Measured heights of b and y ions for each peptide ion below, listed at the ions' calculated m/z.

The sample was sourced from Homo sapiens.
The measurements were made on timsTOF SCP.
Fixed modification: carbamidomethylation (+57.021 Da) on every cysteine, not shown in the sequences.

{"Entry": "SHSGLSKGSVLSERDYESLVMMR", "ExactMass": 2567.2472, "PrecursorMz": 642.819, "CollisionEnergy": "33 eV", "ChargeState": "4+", "peakList": {"225.10": [49, "b2"],"285.14": [22, "b6^2"],"306.16": [76, "y2"],"312.13": [66, "b3"],"368.70": [73, "y6^2"],"369.15": [100, "b4"],"433.22": [53, "y7^2"],"437.20": [51, "y3"],"470.75": [80, "b10^2"],"482.24": [62, "b5"],"527.29": [79, "b11^2"],"536.27": [57, "y4"],"569.27": [26, "b6"],"649.35": [44, "y5"],"697.36": [42, "b7"],"714.83": [97, "y11^2"],"736.38": [31, "y6"],"758.35": [67, "y12^2"],"814.89": [62, "y13^2"],"864.43": [49, "y14^2"],"865.43": [57, "y7"],"907.94": [35, "y15^2"],"936.45": [78, "y16^2"],"960.46": [44, "b18^2"],"1044.02": [99, "y18^2"]}}

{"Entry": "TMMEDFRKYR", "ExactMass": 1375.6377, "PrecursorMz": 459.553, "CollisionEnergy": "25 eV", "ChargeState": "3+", "peakList": {"233.10": [25, "b2"],"385.23": [6, "y5^2"],"442.74": [44, "y6^2"],"466.28": [41, "y3"],"507.26": [44, "y7^2"],"572.78": [100, "y8^2"],"622.38": [11, "y4"],"638.30": [35, "y9^2"]}}

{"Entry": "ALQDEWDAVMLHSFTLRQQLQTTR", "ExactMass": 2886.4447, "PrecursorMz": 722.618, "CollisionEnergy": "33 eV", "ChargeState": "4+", "peakList": {"313.19": [84, "b3"],"377.21": [74, "y3"],"428.21": [86, "b4"],"557.26": [24, "b5"],"696.39": [67, "y11^2"],"739.91": [100, "y12^2"],"746.42": [69, "y6"],"808.44": [75, "y13^2"],"864.98": [66, "y14^2"],"874.47": [79, "y7"],"930.50": [73, "y15^2"],"1015.55": [64, "y17^2"]}}

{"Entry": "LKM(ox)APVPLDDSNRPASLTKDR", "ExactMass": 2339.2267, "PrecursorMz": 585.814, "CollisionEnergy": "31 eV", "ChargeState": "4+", "peakList": {"360.21": [60, "y6^2"],"377.22": [90, "b7^2"],"418.24": [61, "y3"],"433.76": [87, "b8^2"],"444.25": [82, "y8^2"],"460.26": [87, "b4"],"519.29": [70, "y4"],"522.30": [32, "y9^2"],"557.31": [58, "b5"],"622.84": [65, "y11^2"],"632.37": [50, "y5"],"656.38": [38, "b6"],"680.35": [65, "y12^2"],"727.38": [45, "b13^2"],"737.87": [100, "y13^2"],"753.43": [10, "b7"],"794.41": [87, "y14^2"],"811.42": [39, "b15^2"],"842.93": [54, "y15^2"],"887.49": [39, "y8"],"940.99": [33, "y17^2"]}}

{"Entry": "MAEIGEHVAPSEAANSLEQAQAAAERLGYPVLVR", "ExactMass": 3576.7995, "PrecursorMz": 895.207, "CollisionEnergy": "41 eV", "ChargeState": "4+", "peakList": {"332.13": [78, "b3"],"486.34": [63, "y4"],"661.81": [100, "b13^2"],"672.39": [87, "y12^2"],"768.33": [57, "b7"],"807.46": [79, "y15^2"],"871.49": [34, "y16^2"],"936.01": [79, "y17^2"],"938.44": [93, "b9"],"992.55": [34, "y18^2"]}}